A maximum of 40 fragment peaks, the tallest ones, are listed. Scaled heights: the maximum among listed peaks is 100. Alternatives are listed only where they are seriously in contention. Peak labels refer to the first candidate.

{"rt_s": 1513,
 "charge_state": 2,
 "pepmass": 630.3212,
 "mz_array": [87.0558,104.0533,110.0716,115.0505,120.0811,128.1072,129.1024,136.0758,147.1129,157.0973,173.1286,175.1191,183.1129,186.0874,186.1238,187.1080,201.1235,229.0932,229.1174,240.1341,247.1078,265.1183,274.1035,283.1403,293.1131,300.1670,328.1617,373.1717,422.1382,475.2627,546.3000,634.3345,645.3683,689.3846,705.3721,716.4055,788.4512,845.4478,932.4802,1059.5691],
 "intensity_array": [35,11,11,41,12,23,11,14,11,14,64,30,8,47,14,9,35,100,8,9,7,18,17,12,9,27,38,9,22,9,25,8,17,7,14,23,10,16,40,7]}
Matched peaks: 175.1191: y1, 475.2627: y4, 546.3000: y5, 645.3683: y6, 716.4055: y7, 845.4478: y8, 932.4802: y9, 115.0505: b1, 229.0932: b2, 328.1617: b3, 87.0558: a1, 300.1670: a3, 186.0874: internal AN, 187.1080: internal VS
Proposed peptide: [Carbamyl]-ANVSEAVANSVR
Conf.: high
Modifications: carbamylation on the N-terminus
Chemical formula: C50H86N18O20
Calculated monoisotopic mass: 1258.6266 Da
Precursor mass error: +1.0 ppm
Cleavages seen: 9 of 11
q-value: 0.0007
Neutral mass: 1258.628 Da

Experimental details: The protease used was trypsin. The peptide ions were fragmented by HCD; the mass spectrometer was Q Exactive.